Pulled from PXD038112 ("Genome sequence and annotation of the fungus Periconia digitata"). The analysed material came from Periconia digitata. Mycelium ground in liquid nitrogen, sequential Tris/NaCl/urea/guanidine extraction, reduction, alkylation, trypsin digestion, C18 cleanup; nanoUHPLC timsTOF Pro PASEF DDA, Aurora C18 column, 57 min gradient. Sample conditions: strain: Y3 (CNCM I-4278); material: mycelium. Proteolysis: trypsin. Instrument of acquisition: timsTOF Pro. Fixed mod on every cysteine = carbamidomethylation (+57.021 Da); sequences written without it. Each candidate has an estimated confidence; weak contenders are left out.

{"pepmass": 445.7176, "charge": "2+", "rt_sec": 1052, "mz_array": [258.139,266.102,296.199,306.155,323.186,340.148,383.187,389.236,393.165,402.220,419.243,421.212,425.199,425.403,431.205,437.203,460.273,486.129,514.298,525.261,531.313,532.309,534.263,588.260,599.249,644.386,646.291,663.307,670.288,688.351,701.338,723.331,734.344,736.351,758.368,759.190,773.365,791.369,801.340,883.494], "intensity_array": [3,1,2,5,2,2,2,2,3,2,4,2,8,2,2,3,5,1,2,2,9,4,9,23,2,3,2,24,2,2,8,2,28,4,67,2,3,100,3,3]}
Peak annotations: y2 306.16 | y3 419.24 | y4 534.26 | y5 663.31 | y6 734.34 | y7 791.37 | y3-NH3 402.22 | y5-NH3 646.29 | y7-H2O 773.37 | parent-NH3++ 437.20
Sequence: VGAEDIMR [very high]
Molecular formula: C36H63N11O13S; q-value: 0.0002; Source protein: Phosphatidylserine decarboxylase proenzyme 1, mitochondrial (PSD1, A0A9W4UL96); Protein's organism: Periconia digitata; Observed mass: 889.421 Da; Residues whose order the peaks leave open: M7-R8